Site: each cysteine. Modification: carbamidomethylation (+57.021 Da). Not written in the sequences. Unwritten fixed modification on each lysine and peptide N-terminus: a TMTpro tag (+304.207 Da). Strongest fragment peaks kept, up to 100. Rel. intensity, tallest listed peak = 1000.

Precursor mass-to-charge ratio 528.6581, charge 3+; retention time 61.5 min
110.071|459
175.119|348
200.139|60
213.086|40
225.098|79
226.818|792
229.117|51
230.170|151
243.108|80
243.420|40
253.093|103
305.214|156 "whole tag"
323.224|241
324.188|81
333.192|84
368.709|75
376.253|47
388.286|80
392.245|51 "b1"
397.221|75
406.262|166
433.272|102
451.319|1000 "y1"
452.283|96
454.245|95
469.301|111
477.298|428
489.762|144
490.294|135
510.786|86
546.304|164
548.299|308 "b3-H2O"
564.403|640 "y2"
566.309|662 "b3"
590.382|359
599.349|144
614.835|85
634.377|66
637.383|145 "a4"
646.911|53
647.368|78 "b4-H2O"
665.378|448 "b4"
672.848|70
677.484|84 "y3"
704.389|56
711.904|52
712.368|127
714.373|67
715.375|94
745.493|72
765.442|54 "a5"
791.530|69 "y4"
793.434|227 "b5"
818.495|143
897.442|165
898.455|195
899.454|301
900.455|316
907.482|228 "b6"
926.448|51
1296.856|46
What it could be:
- SSSVQNLIK 99%
Monoisotopic mass: 1582.9540 Da | Precursor error: -0.9 ppm | Matched intensity: 38% | Bond coverage: 7 of 8 | Protein's organism: Bdellovibrio bacteriovorus | Observed mass: 1582.952 Da

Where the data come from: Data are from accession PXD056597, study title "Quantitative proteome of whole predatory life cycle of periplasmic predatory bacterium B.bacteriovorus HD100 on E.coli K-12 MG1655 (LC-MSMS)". Derived from Bdellovibrio bacteriovorus HD100. The sample: strain: HD100 and K-12 MG1655; material: cell pellet; genotype: wild type; medium: Ca/HEPES buffer. enzyme=trypsin. Instrument for these spectra: Orbitrap Fusion Lumos.